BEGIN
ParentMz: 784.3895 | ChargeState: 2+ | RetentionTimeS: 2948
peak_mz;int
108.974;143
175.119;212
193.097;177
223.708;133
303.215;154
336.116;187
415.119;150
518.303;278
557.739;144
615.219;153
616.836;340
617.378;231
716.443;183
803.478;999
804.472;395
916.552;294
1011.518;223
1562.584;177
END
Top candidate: GYDSDNISVVTNRK
Match confidence: 99%
Mods: none; Monoisotopic mass: 1566.7638 Da; Precursor mass error: +0.4 ppm; Explained intensity: 62%; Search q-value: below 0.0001; Source protein: Stress response protein (BATR1942_11935, A0ABM5LZG3); Taxon: Bacillus atrophaeus; Residues whose order the peaks leave open: G1-D3, S4-N6, T11-N12, R13-K14
Fragment matches: y7 (803.478); y11++ (616.836); y8 (916.552); y4 (518.303); y5 (617.378); b3 (336.116); y6 (716.443); a2 (193.097); y2 (303.215)

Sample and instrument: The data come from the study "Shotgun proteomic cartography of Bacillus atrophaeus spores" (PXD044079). The sample analysed here came from Bacillus atrophaeus ATCC 9372. Experimental condition: strain: ATCC 9372; material: spores; extract: SDS-PAGE single band, trypsin digest. Enzyme used for proteolysis: trypsin. The measurements were made on Q Exactive HF.